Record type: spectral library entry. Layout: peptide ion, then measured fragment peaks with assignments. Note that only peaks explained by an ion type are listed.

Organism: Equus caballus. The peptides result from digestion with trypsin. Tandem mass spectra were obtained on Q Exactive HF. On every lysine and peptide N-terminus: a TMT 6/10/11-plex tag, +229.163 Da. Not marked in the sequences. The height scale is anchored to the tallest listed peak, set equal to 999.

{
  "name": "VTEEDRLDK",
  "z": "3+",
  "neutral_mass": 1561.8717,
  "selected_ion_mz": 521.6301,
  "Mz": [230.1702, 301.2436, 329.2374, 376.2755, 380.7474, 430.2858, 438.2609, 480.2536, 491.3022, 559.3284, 594.3091, 604.3871, 660.3743, 688.3708, 803.3984],
  "h": [999, 168, 232, 625, 441, 174, 347, 158, 446, 268, 215, 296, 122, 264, 338],
  "annotation": ["cleaved tag", "a1", "b1", "y1", "y4++", "b2", "y5++", "b6++", "y2", "b3", "b8++", "y3", "a4", "b4", "b5"]
}
Confidence in the match: 0.99

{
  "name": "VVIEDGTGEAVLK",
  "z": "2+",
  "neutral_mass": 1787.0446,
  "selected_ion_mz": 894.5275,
  "Mz": [230.1701, 301.2435, 329.2384, 376.2754, 428.3066, 489.3595, 541.3904, 588.4290, 659.4646, 785.4595, 845.5290, 885.5232, 1003.5999, 1118.6287, 1129.5951, 1200.6324, 1247.6682, 1299.7014, 1360.7518, 1412.7808, 1459.8206],
  "h": [999, 256, 484, 488, 464, 250, 219, 99, 187, 271, 102, 69, 221, 104, 83, 147, 150, 96, 143, 62, 125],
  "annotation": ["cleaved tag", "a1", "b1", "y1", "b2", "y2", "b3", "y3", "y4", "b5", "y6", "precursor-H2O++", "y8", "y9", "b9", "b10", "y10", "b11", "y11", "b12", "y12"]
}
Confidence in the match: 0.99

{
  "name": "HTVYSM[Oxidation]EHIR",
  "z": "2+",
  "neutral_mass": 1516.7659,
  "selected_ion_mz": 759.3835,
  "Mz": [110.0716, 175.1188, 230.1700, 288.2028, 339.2339, 367.2289, 408.2350, 425.2615, 468.2763, 539.3500, 554.3039, 567.3448, 702.4144, 724.3734, 727.3906, 730.4075, 887.4363, 986.5045, 1029.5200, 1087.5526, 1166.5812],
  "h": [198, 227, 466, 39, 132, 208, 35, 165, 99, 80, 39, 79, 39, 48, 999, 57, 100, 104, 128, 239, 34],
  "annotation": ["imm. H", "y1", "cleaved tag", "y2", "a1", "b1", "y3-NH3", "y3", "b2", "a3", "y4", "b3", "a4", "y6-CH4SO", "precursor-CH4SO++", "b4", "y7-CH4SO", "y8-CH4SO", "b7-CH4SO", "y9-CH4SO", "b8-CH4SO"]
}
Confidence in the match: 0.99

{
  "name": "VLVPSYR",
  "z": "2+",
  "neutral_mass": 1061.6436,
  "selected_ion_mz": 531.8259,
  "Mz": [112.0874, 136.0758, 158.0925, 175.1191, 230.1703, 301.2437, 321.1556, 329.2387, 442.3229, 505.2407, 522.2677, 541.3914, 621.3362, 725.4749, 734.4199],
  "h": [53, 398, 117, 446, 999, 97, 71, 162, 220, 149, 101, 259, 39, 58, 100],
  "annotation": ["imm. R-NH3", "imm. Y", "y1-NH3", "y1", "cleaved tag", "a1", "y2-NH3", "b1", "b2", "y4-NH3", "y4", "b3", "y5", "b5", "y6"]
}
Confidence in the match: 0.99

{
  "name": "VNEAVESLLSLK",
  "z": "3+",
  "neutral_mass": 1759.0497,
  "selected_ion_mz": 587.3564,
  "Mz": [173.1285, 199.0711, 201.1231, 217.0817, 229.1181, 230.1701, 329.2383, 376.2754, 443.2808, 489.3596, 544.3287, 558.3822, 572.3240, 576.3915, 615.3655, 643.3610, 671.4654, 689.4756, 714.4343, 742.4296, 802.5587, 843.4766, 871.4720, 889.5908, 930.5085, 940.4933, 958.5039, 1053.5789, 1071.5845],
  "h": [133, 134, 103, 34, 61, 323, 87, 884, 60, 428, 62, 42, 432, 999, 53, 959, 48, 388, 50, 539, 38, 33, 302, 39, 49, 421, 332, 52, 48],
  "annotation": ["int(SL-CO)", "int(ES-H2O)", "int(SL)", "int(ES)", "int(VE)", "cleaved tag", "b1", "y1", "b2", "y2", "a3", "y3-H2O", "b3", "y3", "a4", "b4", "y4-H2O", "y4", "a5", "b5", "y5", "a6", "b6", "y6", "a7", "b7-H2O", "b7", "b8-H2O", "b8"]
}
Confidence in the match: 0.99